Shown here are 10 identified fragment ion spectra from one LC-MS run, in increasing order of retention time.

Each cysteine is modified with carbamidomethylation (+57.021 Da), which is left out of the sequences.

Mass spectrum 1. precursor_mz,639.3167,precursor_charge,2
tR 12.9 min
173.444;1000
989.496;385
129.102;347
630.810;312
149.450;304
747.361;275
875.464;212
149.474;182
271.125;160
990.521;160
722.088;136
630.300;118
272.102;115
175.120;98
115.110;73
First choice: CKNKEELSNR, 0.90
PTMs: only the fixed ones | Stretches of unproven order: C1-K2, E5-N9
Peak assignments:
989.496	y8
630.810	precursor-NH3++
747.361	y6
875.464	y7
271.125	b2-H2O
630.300	precursor-H2O++
272.102	b2-NH3
175.120	y1

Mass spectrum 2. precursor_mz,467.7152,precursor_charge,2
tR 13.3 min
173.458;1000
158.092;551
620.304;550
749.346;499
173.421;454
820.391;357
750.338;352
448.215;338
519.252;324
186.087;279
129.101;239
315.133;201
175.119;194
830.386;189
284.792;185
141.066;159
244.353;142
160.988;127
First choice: NAETASGER, 0.99
PTMs: none | Stretches of unproven order: S6-E8
Peak assignments:
158.092	a2
620.304	y6
749.346	y7
820.391	y8
448.215	y4
519.252	y5
186.087	b2
315.133	b3
175.119	y1

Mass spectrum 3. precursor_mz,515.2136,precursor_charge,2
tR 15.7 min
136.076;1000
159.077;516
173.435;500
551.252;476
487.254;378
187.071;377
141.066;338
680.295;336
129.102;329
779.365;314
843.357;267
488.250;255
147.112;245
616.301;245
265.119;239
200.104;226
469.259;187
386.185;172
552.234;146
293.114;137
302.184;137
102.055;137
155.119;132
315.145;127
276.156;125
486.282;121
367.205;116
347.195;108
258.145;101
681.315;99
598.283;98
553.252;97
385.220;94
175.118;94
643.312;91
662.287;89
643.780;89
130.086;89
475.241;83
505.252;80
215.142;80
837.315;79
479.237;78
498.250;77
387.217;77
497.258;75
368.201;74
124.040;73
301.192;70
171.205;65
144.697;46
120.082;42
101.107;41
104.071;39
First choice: GEYEGM(ox)AEK, 0.99
PTMs: oxidation on M6 | Stretches of unproven order: G1-E2, G5-M6
Peak assignments:
136.076	imm(Y)
159.077	a2
551.252	y5
487.254	y5-CH4SO
187.071	b2
680.295	y6
129.102	y1-H2O
843.357	y7
147.112	y1
102.055	imm(E)
276.156	y2
347.195	y3
258.145	y2-H2O
662.287	y6-H2O
130.086	y1-NH3
101.107	imm(K)

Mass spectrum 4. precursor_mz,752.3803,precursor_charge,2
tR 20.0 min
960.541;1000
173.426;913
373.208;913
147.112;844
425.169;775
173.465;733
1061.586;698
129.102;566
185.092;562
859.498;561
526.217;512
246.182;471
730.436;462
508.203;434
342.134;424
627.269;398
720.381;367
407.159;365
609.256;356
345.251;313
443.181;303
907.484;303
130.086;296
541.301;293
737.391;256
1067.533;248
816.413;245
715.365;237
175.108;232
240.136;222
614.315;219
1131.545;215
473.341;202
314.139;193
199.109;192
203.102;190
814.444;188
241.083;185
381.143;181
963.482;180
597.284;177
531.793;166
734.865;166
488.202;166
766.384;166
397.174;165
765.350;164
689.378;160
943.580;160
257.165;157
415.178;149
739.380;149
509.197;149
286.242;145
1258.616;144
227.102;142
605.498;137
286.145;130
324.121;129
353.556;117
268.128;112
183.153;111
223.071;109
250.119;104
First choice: (pyro)-QETTTTEEQKVVK, 0.99
PTMs: cyclisation to pyroglutamate on the N-terminus | Stretches of unproven order: Q1-E2, E8-Q9
Peak assignments:
960.541	y8
147.112	y1
425.169	b4-H2O
1061.586	y9
129.102	y1-H2O
859.498	y7
526.217	b5-H2O
246.182	y2
730.436	y6
342.134	b3
627.269	b6-H2O
345.251	y3
443.181	b4
130.086	y1-NH3
473.341	y4
314.139	a3
241.083	b2
488.202	int. TEEQ
324.121	b3-H2O
223.071	b2-H2O

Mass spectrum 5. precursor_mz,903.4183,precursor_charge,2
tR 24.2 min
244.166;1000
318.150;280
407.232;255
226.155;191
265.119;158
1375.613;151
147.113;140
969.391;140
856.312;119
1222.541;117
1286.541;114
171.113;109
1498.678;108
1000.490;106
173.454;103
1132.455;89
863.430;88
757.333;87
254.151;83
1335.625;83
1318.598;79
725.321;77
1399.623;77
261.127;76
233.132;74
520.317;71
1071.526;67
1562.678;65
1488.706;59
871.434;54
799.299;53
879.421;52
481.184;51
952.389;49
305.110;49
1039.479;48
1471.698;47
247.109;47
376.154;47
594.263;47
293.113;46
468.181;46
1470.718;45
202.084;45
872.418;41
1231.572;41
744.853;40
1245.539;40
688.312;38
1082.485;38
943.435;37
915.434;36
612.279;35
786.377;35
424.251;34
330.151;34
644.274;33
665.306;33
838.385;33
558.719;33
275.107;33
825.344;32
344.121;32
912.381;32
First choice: GLM(ox)LGSCAHNNDIYPK, 0.99
PTMs: oxidation on M3 | Stretches of unproven order: G1-L2, N10-D12
Peak assignments:
244.166	y2
318.150	b3
407.232	y3
226.155	y2-H2O
1375.613	y12
147.113	y1
1222.541	b12-CH4SO
1286.541	b12
171.113	b2
1498.678	b14-CH4SO
1000.490	y8
863.430	y7
254.151	b3-CH4SO
1335.625	b13-CH4SO
1318.598	y11
1399.623	b13
261.127	int. LM(ox)
233.132	int. LM(ox)-CO
520.317	y4
1071.526	y9
1562.678	b14
1488.706	y13
879.421	b9-CH4SO
481.184	int. HNND
1231.572	y10
744.853	y13++
688.312	y12++
344.121	int. NND

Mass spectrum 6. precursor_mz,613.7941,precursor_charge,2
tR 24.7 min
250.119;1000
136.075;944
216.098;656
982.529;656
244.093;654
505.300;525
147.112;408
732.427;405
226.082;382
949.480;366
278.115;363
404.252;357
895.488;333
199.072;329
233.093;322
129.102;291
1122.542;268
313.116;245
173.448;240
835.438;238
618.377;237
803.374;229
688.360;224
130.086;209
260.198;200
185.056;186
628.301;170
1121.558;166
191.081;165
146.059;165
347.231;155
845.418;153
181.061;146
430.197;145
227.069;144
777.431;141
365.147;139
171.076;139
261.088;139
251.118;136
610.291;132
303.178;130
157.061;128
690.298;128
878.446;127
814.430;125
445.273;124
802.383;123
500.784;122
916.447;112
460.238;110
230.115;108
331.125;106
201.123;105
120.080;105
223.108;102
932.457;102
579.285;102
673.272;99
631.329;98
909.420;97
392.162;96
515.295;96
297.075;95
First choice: NYNFNENAIK, 0.99
PTMs: none | Stretches of unproven order: N1-Y2, N5-E6, N7-A8
Peak assignments:
250.119	a2
136.075	imm(Y)
147.112	y1
949.480	y8
278.115	b2
129.102	y1-H2O
835.438	y7
688.360	y6
130.086	y1-NH3
260.198	y2
261.088	b2-NH3
445.273	y4
120.080	imm(F)
932.457	y8-NH3
392.162	b3

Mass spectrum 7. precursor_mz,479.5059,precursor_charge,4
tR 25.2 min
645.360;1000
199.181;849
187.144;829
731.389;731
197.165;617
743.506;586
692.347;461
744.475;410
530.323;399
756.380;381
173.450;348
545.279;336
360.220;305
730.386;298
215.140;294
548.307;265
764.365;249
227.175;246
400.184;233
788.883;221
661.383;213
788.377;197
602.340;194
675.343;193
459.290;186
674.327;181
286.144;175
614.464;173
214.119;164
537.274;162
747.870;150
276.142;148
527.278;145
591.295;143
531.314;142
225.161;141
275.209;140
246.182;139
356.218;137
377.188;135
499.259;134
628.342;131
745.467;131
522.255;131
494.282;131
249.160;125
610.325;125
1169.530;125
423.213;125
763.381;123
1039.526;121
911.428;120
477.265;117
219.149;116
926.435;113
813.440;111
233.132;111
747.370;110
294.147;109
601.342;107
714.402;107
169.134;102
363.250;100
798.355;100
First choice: IIIYSRDEFKQDLM(ox)K, 0.90
PTMs: oxidation on M14 | Stretches of unproven order: Y4-R6, D7-Q11, D12-L13, M14-K15
Peak assignments:
199.181	a2
756.380	y12-CH4SO++
227.175	b2
788.883	y12++ 13C
788.377	y12++
522.255	y4
1169.530	y9
294.147	y2

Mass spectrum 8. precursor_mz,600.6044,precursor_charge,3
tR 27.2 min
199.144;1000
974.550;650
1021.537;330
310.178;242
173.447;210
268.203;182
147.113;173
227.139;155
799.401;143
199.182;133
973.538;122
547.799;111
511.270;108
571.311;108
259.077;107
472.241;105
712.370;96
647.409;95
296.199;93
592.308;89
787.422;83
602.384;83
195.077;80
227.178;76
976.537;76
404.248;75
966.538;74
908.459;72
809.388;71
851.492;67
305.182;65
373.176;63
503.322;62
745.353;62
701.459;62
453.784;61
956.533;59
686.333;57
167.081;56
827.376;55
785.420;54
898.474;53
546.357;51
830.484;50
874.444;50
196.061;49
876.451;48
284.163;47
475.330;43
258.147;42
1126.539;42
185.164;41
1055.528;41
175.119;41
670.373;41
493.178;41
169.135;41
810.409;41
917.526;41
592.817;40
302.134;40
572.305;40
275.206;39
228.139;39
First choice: EM(ox)FSYCDGFTASLKK, 0.90
PTMs: oxidation on M2 | Stretches of unproven order: E1-Y5, G8-F9, S12-L13
Peak assignments:
147.113	y1
259.077	b2-H2O
647.409	y6
966.538	y9
851.492	y8
827.376	y14-NH3++
546.357	y5
475.330	y4
1126.539	y10
493.178	b4-H2O
275.206	y2

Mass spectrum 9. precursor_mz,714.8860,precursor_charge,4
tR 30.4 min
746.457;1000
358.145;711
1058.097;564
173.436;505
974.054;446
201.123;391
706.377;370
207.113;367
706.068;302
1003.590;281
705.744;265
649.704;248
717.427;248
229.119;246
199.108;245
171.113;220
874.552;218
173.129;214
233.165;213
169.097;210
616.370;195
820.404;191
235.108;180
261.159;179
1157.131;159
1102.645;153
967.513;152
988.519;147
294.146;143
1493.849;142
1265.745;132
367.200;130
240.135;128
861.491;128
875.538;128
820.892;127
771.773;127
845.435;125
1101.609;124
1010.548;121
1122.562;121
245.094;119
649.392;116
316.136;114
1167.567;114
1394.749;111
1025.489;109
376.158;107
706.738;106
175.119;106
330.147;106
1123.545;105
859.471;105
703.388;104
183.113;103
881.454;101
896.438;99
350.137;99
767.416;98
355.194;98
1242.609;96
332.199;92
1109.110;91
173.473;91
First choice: EVM(ox)PAPTPAPEKVVEYVEKPVIVYR, 0.99
PTMs: oxidation on M3 | Stretches of unproven order: E1-V2, P4-A5, P6-T7, P8-A9, P10-V13, V21-Y24
Peak assignments:
746.457	y6
358.145	b3-H2O
1058.097	y18++
974.054	y16++
201.123	a2
1003.590	y8
705.744	y18+++
649.704	y16+++
229.119	b2
199.108	int. PT
171.113	int. PT-CO
874.552	y7
169.097	int. PA
1157.131	y20++
1102.645	y9
1493.849	y12
1265.745	y10
367.200	int. PAPT
771.773	y20+++
245.094	int. M(ox)P
649.392	y5
1394.749	y11
376.158	b3
175.119	y1

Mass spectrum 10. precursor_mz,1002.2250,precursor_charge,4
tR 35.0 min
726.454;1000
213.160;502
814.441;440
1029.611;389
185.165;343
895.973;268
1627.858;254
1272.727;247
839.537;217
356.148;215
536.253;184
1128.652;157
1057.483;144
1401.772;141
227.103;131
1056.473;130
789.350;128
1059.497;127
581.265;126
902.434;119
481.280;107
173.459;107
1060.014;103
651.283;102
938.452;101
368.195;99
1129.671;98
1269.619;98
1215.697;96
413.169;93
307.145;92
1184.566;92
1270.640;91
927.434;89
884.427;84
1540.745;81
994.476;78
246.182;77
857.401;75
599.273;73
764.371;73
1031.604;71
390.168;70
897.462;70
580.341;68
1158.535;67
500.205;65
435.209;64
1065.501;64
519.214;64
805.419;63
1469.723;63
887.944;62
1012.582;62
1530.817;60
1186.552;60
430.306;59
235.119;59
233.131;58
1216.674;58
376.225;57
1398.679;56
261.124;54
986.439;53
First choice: VLVTPHVGSYTDEAASNM(ox)IETSFENLKEYLDTGACK, 0.90
PTMs: oxidation on M18 | Stretches of unproven order: V1-L2, V3-E13, S16-M18, I19-E20, T21-L26, G33-A34, C35-K36
Peak assignments:
213.160	b2
185.165	a2
536.253	y5
1057.483	b20-NH3++
1056.473	y9
1059.497	y18++
651.283	y6
938.452	y16++
307.145	y2
1184.566	y10
927.434	y8
1540.745	b15
994.476	y17-NH3++
764.371	y7
390.168	int. M(ox)IE
435.209	y4
519.214	y5-NH3
1469.723	b14
1398.679	b13

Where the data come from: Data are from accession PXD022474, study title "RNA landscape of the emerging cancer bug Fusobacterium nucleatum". Sample species: Fusobacterium nucleatum subsp. nucleatum ATCC 23726. Sample details: strain: ATCC 23726. Proteolysis: trypsin. MS2 spectra: HCD, acquired on Orbitrap Fusion.